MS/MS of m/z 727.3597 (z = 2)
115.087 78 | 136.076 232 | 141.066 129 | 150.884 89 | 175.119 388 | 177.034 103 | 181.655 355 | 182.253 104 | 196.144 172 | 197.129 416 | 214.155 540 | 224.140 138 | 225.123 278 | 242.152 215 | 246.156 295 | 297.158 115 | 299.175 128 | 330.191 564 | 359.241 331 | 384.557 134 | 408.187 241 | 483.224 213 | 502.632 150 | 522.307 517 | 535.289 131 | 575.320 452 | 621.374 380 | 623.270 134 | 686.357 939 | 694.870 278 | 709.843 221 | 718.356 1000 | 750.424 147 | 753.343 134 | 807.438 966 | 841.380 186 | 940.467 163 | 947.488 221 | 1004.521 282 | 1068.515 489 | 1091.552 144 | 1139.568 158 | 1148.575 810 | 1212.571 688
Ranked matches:
  QLGSGGM[Oxidation]GEVYLAR: 99%
Formula: C61H100N18O21S | Calculated mass: 1452.7031 Da | Precursor error: +1.2 ppm | Share of listed intensity explained: 59% | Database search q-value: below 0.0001 | From protein: Serine/threonine-protein kinase PknF (pknF, P9WI75) | Location: 17-30 | Organism: Mycobacterium tuberculosis | Precursor neutral mass: 1452.705 Da | Stretches of unproven order: Q1-L2, G5-M7
Explained peaks:
| m/z | ion |
|---|---|
| 136.076 | imm. Y |
| 175.119 | y1 |
| 214.155 | a2 |
| 224.140 | b2-H2O |
| 225.123 | b2-NH3 |
| 242.152 | b2 |
| 246.156 | y2 |
| 299.175 | b3 |
| 359.241 | y3 |
| 483.224 | b6-NH3 |
| 522.307 | y4 |
| 621.374 | y5 |
| 718.356 | parent-H2O++ |
| 750.424 | y6 |
| 807.438 | y7 |
| 1004.521 | y10-CH4SO |
| 1068.515 | y10 |
| 1091.552 | y11-CH4SO |
| 1148.575 | y12-CH4SO |
| 1212.571 | y12 |

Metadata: Organism of origin: Mycobacterium tuberculosis H37Rv. The digest was prepared with trypsin. Instrument of acquisition: Orbitrap Eclipse.